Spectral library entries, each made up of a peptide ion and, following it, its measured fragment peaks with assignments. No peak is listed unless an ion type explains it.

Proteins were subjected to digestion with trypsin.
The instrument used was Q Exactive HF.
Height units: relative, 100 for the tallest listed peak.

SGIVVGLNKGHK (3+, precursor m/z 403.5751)
129.102, 100.0 "y1-H2O"
130.086, 16.0 "y1-NH3"
145.060, 7.6 "b2"
147.112, 20.0 "y1"
258.143, 10.1 "b3"
270.179, 6.5 "internal-GIV"
284.173, 6.3 "y2"
323.182, 7.7 "y3-H2O"
341.190, 11.0 "y3"
377.218, 6.9 "y7^2+"
583.328, 11.1 "y5"
753.434, 39.6 "y7"
852.506, 8.8 "y8"
Assignment confidence: 99%

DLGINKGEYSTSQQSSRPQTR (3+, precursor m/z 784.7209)
136.076, 19.8 "imm Y"
143.118, 30.9 "internal-LG-CO"
171.113, 13.0 "internal-LG"
175.119, 36.3 "y1"
201.124, 93.7 "a2"
226.118, 39.9 "internal-PQ"
229.118, 52.9 "b2"
243.145, 31.3 "internal-NK"
286.140, 100.0 "b3"
399.224, 8.3 "b4"
501.275, 25.7 "y4"
638.327, 10.9 "y11^2+"
763.370, 22.6 "y13^2+"
827.895, 16.3 "y14^2+"
856.406, 56.2 "y15^2+"
920.460, 15.5 "y16^2+"
977.465, 35.5 "y17^2+"
1062.526, 13.4 "y19^2+"
Assignment confidence: 99%

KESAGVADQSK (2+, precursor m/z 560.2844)
129.102, 100.0 "y1-H2O"
130.086, 11.0 "y1-NH3"
147.113, 12.9 "y1"
216.098, 5.7 "internal-QS"
216.134, 4.9 "y2-H2O"
234.145, 10.4 "y2"
240.134, 19.3 "b2-H2O"
258.144, 7.7 "b2"
315.167, 4.4 "y6-H2O^2+"
344.194, 8.1 "y3-H2O"
345.176, 15.6 "b3"
362.204, 10.6 "y3"
398.205, 3.5 "b4-H2O"
477.229, 8.4 "y4"
548.269, 16.5 "y5"
647.339, 4.4 "y6"
704.356, 9.1 "y7"
758.364, 3.9 "b8"
775.391, 8.9 "y8"
862.429, 15.0 "y9"
973.450, 3.5 "b10"
991.468, 5.3 "y10"
Assignment confidence: 99%

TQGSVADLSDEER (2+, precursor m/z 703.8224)
175.119, 73.1 "y1"
187.107, 30.4 "internal-SV"
201.123, 25.2 "internal-LS"
230.114, 100.0 "b2"
287.134, 23.8 "b3"
304.162, 40.2 "y2"
356.155, 29.4 "b4-H2O"
433.202, 68.9 "y3"
635.259, 34.2 "y5"
748.343, 88.1 "y6"
863.370, 49.0 "y7"
934.403, 75.7 "y8"
1033.474, 30.5 "y9"
1120.505, 32.6 "y10"
1177.535, 93.0 "y11"
Assignment confidence: 99%